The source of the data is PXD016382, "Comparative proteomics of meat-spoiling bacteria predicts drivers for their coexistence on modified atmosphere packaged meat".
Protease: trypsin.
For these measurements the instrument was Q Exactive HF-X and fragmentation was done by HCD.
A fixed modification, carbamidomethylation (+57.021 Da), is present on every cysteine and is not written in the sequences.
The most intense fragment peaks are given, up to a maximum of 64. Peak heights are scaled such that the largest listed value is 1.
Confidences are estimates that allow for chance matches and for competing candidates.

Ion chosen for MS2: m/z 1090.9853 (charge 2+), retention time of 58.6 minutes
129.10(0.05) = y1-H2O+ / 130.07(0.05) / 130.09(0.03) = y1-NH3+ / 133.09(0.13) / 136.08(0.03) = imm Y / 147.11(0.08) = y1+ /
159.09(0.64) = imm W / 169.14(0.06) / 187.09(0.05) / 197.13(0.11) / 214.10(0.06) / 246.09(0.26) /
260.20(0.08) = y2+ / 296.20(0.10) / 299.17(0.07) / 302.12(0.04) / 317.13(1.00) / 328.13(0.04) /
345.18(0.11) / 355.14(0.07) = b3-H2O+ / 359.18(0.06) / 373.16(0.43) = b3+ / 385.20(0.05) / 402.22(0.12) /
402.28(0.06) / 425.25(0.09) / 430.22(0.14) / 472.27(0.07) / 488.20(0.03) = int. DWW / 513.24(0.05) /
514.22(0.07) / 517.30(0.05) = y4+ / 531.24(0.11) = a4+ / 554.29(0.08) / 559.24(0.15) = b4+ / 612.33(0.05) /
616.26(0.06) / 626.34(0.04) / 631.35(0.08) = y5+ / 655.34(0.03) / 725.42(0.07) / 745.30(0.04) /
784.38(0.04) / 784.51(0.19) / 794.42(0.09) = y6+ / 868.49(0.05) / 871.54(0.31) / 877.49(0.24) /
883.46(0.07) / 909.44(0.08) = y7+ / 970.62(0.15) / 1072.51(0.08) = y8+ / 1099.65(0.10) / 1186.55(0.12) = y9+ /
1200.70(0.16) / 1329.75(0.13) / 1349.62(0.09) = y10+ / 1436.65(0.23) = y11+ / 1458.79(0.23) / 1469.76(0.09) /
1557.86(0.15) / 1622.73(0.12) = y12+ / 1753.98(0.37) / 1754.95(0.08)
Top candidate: ADWWWSYNYDYNQELK
Conf.: very high, 99%
Other candidates: -
Calculated monoisotopic mass: 2179.9276 Da
Mass error: +13.1 ppm
Intensity explained: 33%
Bond coverage: 12 of 15
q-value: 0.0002